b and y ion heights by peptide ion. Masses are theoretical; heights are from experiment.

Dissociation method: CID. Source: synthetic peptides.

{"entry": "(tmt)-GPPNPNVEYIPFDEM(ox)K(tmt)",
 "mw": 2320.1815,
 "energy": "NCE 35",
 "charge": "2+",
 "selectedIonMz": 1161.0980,
 "mz": [1945.920, 1937.952, 1798.885, 1726.856, 1669.842, 1629.803, 1554.815, 1515.760, 1416.692, 1407.747, 1310.694, 1287.649, 1197.610, 1124.586, 1034.547, 1018.006, 1011.502, 914.449, 905.504, 806.436, 767.381, 692.393, 652.354, 595.340, 523.311, 384.244, 376.276],
 "intensity": [10, 20, 70, 150, 310, 10, 40, 30, 110, 20, 999, 120, 400, 110, 280, 659, 769, 20, 190, 100, 40, 20, 200, 330, 40, 20, 50],
 "ann": ["b15", "y14", "b14", "y12", "b13", "y11", "b12", "y10", "y9", "b11", "b10", "y8", "b9", "y7", "b8", "y15 2+", "y6", "y5", "b7", "b6", "y4", "b5", "y3", "b4", "y2", "b2", "y1"]}

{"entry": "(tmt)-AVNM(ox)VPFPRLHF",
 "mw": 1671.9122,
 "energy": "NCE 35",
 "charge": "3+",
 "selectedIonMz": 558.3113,
 "mz": [1012.573, 1004.544, 913.504, 816.452, 760.422, 754.424, 686.863, 685.894, 669.383, 661.354, 629.352, 514.319, 506.790, 457.256, 400.276, 335.195, 303.145, 301.207],
 "intensity": [10, 10, 999, 50, 300, 370, 40, 310, 230, 609, 30, 350, 30, 420, 180, 70, 20, 20],
 "ann": ["y8", "b7", "y7", "y6", "b5", "b11 2+", "y11 2+", "b10 2+", "y5", "b4", "b9 2+", "b3", "y8 2+", "y7 2+", "b2", "y5 2+", "y2", "b1"]}

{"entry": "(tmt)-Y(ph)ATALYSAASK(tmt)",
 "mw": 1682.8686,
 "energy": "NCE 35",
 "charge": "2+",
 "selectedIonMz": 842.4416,
 "mz": [1308.607, 1221.575, 1211.683, 1150.538, 1140.646, 1079.501, 1039.599, 992.469, 968.561, 855.477, 829.406, 716.322, 692.414, 645.285, 606.345, 605.382, 570.827, 544.237, 534.345, 473.200, 463.308, 428.242, 376.276],
 "intensity": [150, 430, 380, 110, 340, 50, 300, 689, 619, 979, 759, 400, 999, 130, 60, 340, 60, 170, 529, 300, 609, 10, 549],
 "ann": ["b10", "b9", "y10", "b8", "y9", "b7", "y8", "b6", "y7", "y6", "b5", "b4", "y5", "b3", "y10 2+", "y4", "y9 2+", "b2", "y3", "b1", "y2", "y6 2+", "y1"]}

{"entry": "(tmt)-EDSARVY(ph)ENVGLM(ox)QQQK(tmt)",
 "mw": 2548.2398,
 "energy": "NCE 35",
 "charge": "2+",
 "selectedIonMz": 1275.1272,
 "mz": [1988.983, 1917.946, 1789.803, 1761.844, 1662.776, 1642.768, 1529.683, 1472.662, 1419.746, 1373.594, 1290.704, 1259.551, 1176.661, 1130.508, 1096.024, 1087.493, 1077.592, 1038.511, 1023.464, 1020.571, 959.476, 907.487, 895.405, 887.478, 881.426, 821.887, 788.410, 765.345, 760.451, 736.835, 710.377, 687.300, 645.856, 632.393, 588.834, 561.272, 504.334, 474.240, 376.276, 359.213],
 "intensity": [20, 80, 70, 60, 50, 270, 70, 310, 60, 130, 280, 250, 390, 110, 130, 240, 330, 999, 40, 340, 80, 170, 30, 110, 40, 20, 170, 20, 150, 50, 20, 30, 40, 140, 20, 30, 60, 569, 50, 30],
 "ann": ["y14", "y13", "b13", "y12", "y11", "b12", "b11", "b10", "y10", "b9", "y9", "b8", "y8", "b7", "y16 2+", "b16 2+", "y7", "y15 2+", "b15 2+", "y6", "y13 2+", "y5", "b13 2+", "b6", "y12 2+", "b12 2+", "b5", "b11 2+", "y4", "b10 2+", "y10 2+", "b9 2+", "y9 2+", "y3", "y8 2+", "b3", "y2", "b2", "y1", "b1"]}

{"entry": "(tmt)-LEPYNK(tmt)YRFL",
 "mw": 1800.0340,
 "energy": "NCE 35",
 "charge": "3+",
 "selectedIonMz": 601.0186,
 "mz": [846.456, 732.413, 729.901, 683.892, 665.379, 569.350, 535.321, 478.300, 472.297, 435.271, 343.254, 279.170],
 "intensity": [13, 66, 171, 131, 999, 53, 26, 13, 421, 26, 79, 26],
 "ann": ["b5", "b4", "y9 2+", "b7 2+", "y8 2+", "b3", "y6 2+", "y5 2+", "b2", "y3", "b1", "y2"]}

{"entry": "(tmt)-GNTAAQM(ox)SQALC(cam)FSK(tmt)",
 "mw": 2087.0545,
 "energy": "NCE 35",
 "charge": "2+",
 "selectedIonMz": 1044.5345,
 "mz": [1169.619, 954.528, 883.491, 772.415, 770.407, 644.357, 610.376, 573.319],
 "intensity": [999, 999, 999, 999, 999, 999, 500, 500],
 "ann": ["y8", "y6", "y5", "b6", "y4", "b5", "y3", "b4"]}

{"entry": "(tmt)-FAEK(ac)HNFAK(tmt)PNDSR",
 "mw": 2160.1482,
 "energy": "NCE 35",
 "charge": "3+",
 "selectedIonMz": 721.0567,
 "mz": [1277.680, 1163.637, 1145.594, 1016.569, 998.526, 994.026, 950.510, 945.531, 892.996, 884.483, 857.447, 835.975, 792.926, 787.448, 747.424, 707.873, 639.344, 608.819, 588.274, 582.322, 577.318, 573.301, 508.788, 499.766, 473.269, 448.276, 442.745, 377.178, 262.151],
 "intensity": [10, 10, 20, 30, 10, 60, 999, 20, 50, 40, 20, 20, 50, 190, 50, 20, 30, 20, 60, 20, 60, 30, 10, 50, 30, 20, 20, 30, 190],
 "ann": ["y9", "y8", "b7", "y7", "b6", "b13 2+", "b12 2+", "y6", "b11 2+", "b5", "y12 2+", "b10 2+", "y11 2+", "b9 2+", "b4", "y10 2+", "y9 2+", "b8 2+", "y5", "y8 2+", "b3", "b7 2+", "y7 2+", "b6 2+", "y6 2+", "b2", "b5 2+", "y3", "y2"]}

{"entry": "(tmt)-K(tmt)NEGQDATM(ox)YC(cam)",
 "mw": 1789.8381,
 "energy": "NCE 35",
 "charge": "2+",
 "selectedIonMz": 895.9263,
 "mz": [1612.804, 1449.741, 1302.705, 1204.425, 1201.658, 1130.621, 1015.594, 961.339, 887.535, 830.514, 806.906, 776.259, 725.374, 701.471, 661.232, 651.856, 601.333, 590.195, 587.428, 565.814, 508.300, 489.147, 342.112],
 "intensity": [10, 40, 120, 20, 140, 380, 100, 30, 10, 170, 699, 40, 549, 50, 50, 310, 130, 30, 70, 999, 60, 40, 70],
 "ann": ["b10", "b9", "b8", "y10", "b7", "b6", "b5", "y8", "b4", "b3", "b10 2+", "y6", "b9 2+", "b2", "y5", "b8 2+", "b7 2+", "y4", "b1", "b6 2+", "b5 2+", "y3", "y2"]}

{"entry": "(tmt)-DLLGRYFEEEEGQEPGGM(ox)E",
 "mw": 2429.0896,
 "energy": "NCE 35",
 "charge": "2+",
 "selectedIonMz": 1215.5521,
 "mz": [1972.823, 1924.913, 1859.739, 1802.717, 1795.870, 1667.811, 1610.790, 1483.553, 1481.747, 1352.705, 1336.484, 1223.662, 1142.026, 1094.620, 1078.399, 1068.508, 1043.457, 1039.997, 1011.486, 962.960, 949.357, 947.551, 930.373, 898.439, 834.409, 820.314, 805.899, 784.488, 741.377, 676.856, 635.234, 628.387, 571.365, 506.192, 458.281, 409.139, 345.197],
 "intensity": [20, 999, 60, 10, 340, 100, 430, 30, 300, 290, 30, 210, 200, 180, 50, 290, 20, 150, 170, 619, 120, 70, 20, 230, 50, 50, 110, 100, 60, 40, 40, 30, 110, 649, 60, 20, 60],
 "ann": ["y17", "b14", "y16", "y15", "b13", "b12", "b11", "y13", "b10", "b9", "y12", "b8", "b18 2+", "b7", "y10", "b17 2+", "y18 2+", "b16 2+", "b15 2+", "b14 2+", "y9", "b6", "y16 2+", "b13 2+", "b12 2+", "y8", "b11 2+", "b5", "b10 2+", "b9 2+", "y6", "b4", "b3", "y5", "b2", "y4", "b1"]}

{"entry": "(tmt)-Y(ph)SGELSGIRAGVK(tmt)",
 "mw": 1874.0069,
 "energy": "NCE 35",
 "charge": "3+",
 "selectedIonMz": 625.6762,
 "mz": [1116.518, 1003.434, 946.412, 929.609, 859.380, 759.504, 750.376, 746.296, 701.914, 700.842, 672.332, 658.398, 636.813, 629.888, 617.253, 603.403, 565.366, 560.232, 532.366, 508.824, 475.344, 473.200, 465.308, 436.798, 380.256, 376.276],
 "intensity": [60, 80, 40, 70, 999, 140, 120, 519, 250, 50, 80, 170, 180, 10, 70, 470, 739, 50, 350, 250, 80, 80, 330, 110, 120, 240],
 "ann": ["b8", "b7", "b6", "y7", "b5", "y5", "b12 2+", "b4", "y12 2+", "b11 2+", "b10 2+", "y11 2+", "b9 2+", "y10 2+", "b3", "y4", "y9 2+", "b2", "y3", "y8 2+", "y2", "b1", "y7 2+", "y6 2+", "y5 2+", "y1"]}

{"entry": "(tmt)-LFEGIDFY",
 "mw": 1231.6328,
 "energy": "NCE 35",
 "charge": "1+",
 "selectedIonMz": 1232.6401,
 "mz": [1051.566, 904.498, 890.393, 789.471, 676.387, 619.365, 490.323],
 "intensity": [350, 999, 10, 180, 170, 170, 70],
 "ann": ["b7", "b6", "y7", "b5", "b4", "b3", "b2"]}

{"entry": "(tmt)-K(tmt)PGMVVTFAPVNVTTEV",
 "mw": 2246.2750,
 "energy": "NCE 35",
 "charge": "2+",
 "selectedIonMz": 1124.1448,
 "mz": [1799.065, 1699.997, 1660.861, 1585.954, 1389.833, 1318.796, 1276.678, 1177.610, 1171.727, 1076.562, 1070.680, 1065.605, 1001.084, 971.611, 950.560, 929.494, 900.036, 872.543, 858.457, 850.502, 793.481, 761.404, 743.946, 741.502, 695.420, 662.336, 659.901, 587.428],
 "intensity": [40, 20, 80, 120, 999, 280, 10, 20, 130, 50, 240, 350, 50, 130, 280, 110, 959, 60, 190, 500, 120, 10, 20, 80, 440, 20, 120, 260],
 "ann": ["b13", "b12", "y16", "b11", "b9", "b8", "y12", "y11", "b7", "y10", "b6", "b16 2+", "b15 2+", "b5", "b14 2+", "y9", "b13 2+", "b4", "y8", "b12 2+", "b11 2+", "y7", "b10 2+", "b3", "b9 2+", "y6", "b8 2+", "b1"]}

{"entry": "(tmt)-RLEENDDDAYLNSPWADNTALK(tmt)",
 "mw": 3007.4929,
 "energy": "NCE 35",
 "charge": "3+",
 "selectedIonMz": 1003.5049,
 "mz": [1907.970, 1792.943, 1764.824, 1721.906, 1677.792, 1563.749, 1558.843, 1450.665, 1445.759, 1331.716, 1317.120, 1287.601, 1260.578, 1255.580, 1244.684, 1225.059, 1216.564, 1191.058, 1174.535, 1147.631, 1126.537, 1117.514, 1101.537, 1069.516, 1060.000, 1024.482, 986.510, 961.552, 954.489, 931.442, 890.514, 882.916, 871.484, 861.457, 839.400, 782.378, 779.925, 775.488, 757.441, 725.836, 723.383, 666.361, 661.445, 644.304, 628.398, 622.845, 608.786, 574.319, 560.397, 551.272, 499.355, 493.759, 489.360, 481.279, 436.245, 386.271, 379.224, 376.276, 331.226],
 "intensity": [110, 60, 180, 20, 90, 140, 30, 230, 150, 270, 230, 150, 350, 30, 649, 220, 220, 50, 140, 110, 40, 849, 130, 20, 549, 100, 240, 619, 160, 210, 440, 929, 20, 50, 649, 320, 20, 579, 200, 300, 20, 130, 110, 210, 100, 70, 629, 60, 330, 300, 60, 390, 280, 10, 30, 80, 40, 999, 30],
 "ann": ["y15", "y14", "b13", "y13", "b12", "b11", "y12", "b10", "y11", "y10", "b21 2+", "b9", "b20 2+", "y20 2+", "y9", "b19 2+", "b8", "y19 2+", "b18 2+", "y8", "y18 2+", "b17 2+", "b7", "y17 2+", "b16 2+", "b15 2+", "b6", "y7", "y15 2+", "b14 2+", "y6", "b13 2+", "b5", "y13 2+", "b12 2+", "b11 2+", "y12 2+", "y5", "b4", "b10 2+", "y11 2+", "y10 2+", "y4", "b9 2+", "b3", "y9 2+", "b8 2+", "y8 2+", "y3", "b7 2+", "b2", "b6 2+", "y2", "y7 2+", "b5 2+", "b1", "b4 2+", "y1", "y4 2+"]}

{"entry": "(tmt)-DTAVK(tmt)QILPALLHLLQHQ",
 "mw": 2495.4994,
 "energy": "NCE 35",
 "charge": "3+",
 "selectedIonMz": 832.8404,
 "mz": [1722.093, 1327.835, 1282.763, 1214.751, 1175.722, 1169.679, 1107.193, 1076.662, 1072.626, 1043.164, 1001.589, 990.620, 986.622, 941.085, 930.080, 888.505, 861.550, 805.008, 775.421, 762.456, 748.466, 712.948, 698.427, 664.421, 641.885, 638.362, 616.350, 607.879, 585.343, 551.337, 536.817, 525.278, 517.282, 487.308, 412.194, 388.214, 345.197, 284.135],
 "intensity": [27, 93, 67, 27, 53, 266, 333, 80, 13, 306, 40, 40, 200, 40, 320, 107, 493, 639, 293, 53, 200, 93, 53, 999, 53, 53, 53, 213, 13, 160, 27, 67, 27, 93, 27, 13, 67, 40],
 "ann": ["b12", "b8", "y11", "b7", "b17 2+", "y10", "b16 2+", "y17 2+", "y9", "b15 2+", "y8", "y15 2+", "b14 2+", "y14 2+", "b13 2+", "y7", "b12 2+", "b11 2+", "y6", "y13 2+", "b10 2+", "b9 2+", "y12 2+", "b8 2+", "y11 2+", "y5", "b4", "b7 2+", "y10 2+", "b6 2+", "y9 2+", "y4", "b3", "b5 2+", "y3", "y6 2+", "b1", "y2"]}